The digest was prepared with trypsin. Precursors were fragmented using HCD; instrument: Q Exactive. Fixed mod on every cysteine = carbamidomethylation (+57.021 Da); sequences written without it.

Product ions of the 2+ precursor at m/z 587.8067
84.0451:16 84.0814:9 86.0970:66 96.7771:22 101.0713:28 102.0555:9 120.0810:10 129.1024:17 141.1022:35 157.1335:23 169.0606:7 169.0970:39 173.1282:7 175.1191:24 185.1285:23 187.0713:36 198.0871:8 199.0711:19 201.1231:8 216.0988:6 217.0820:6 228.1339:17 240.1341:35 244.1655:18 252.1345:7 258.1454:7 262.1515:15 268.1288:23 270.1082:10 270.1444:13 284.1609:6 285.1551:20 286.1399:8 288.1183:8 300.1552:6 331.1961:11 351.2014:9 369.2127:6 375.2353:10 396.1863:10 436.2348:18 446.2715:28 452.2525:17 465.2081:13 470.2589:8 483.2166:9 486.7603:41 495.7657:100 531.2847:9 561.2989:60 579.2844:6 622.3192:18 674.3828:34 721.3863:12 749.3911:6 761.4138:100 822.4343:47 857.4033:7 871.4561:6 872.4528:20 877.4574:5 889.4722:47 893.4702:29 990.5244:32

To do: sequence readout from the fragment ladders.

The precursor m/z of 587.8067 at charge 2+ translates to a neutral mass of 1173.599 Da.

y series, C-terminal end first, starting from the mass of water plus a proton (19.018):
y1 175.1191: +156.1013 = R
y2 262.1515: +87.0324 = S
y3 375.2353: +113.0838 = L/I
y4 446.2715: +71.0362 = A
y5 561.2989: +115.0274 = D
y6 674.3828: +113.0839 = L/I
y7 761.4138: +87.0310 = S
y8 889.4722: +128.0584 = Q
From the end of the y ladder to the whole peptide (MH+): 285.13 = a gap, perhaps E + R, or V + W

The b ions, taken from the N-terminus, build up from a proton (1.007):
b(n) 187.0713: +186.0640 = a gap, perhaps W, or A + D, or E + G
b(n) 286.1399: +99.0686 = V

Result: (186.0640 Da)VQSLDALSR, incomplete where a mass is shown. Read L as L or I.

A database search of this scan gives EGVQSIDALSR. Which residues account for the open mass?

- EG: calculated 186.064, observed 186.0640
Peptide mass: 1173.599 Da (calculated).

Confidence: 0.99
Marked peaks:
  761.41 y7+
  86.10 L/I immonium
  561.30 y5+
  889.47 y8+
  187.07 b2+
  674.38 y6+
  446.27 y4+
  101.07 Q immonium
  175.12 y1+
  185.13 internal AL
  157.13 internal AL-CO
  268.13 b3-H2O+
  285.16 internal GVQ
  872.45 y8-NH3+
  436.23 y8-H2O++
  228.13 internal VQ
  84.05 E-H2O immonium
  262.15 y2+
  396.19 b4-H2O+
  375.24 y3+
  102.06 a1+
  483.22 b5-H2O+
  198.09 internal QS-H2O
  286.14 b3+
  201.12 internal SI
  169.06 b2-H2O+
  258.15 a3+
  173.13 internal SI-CO
  216.10 internal QS
  871.46 y8-H2O+
  300.16 internal IDA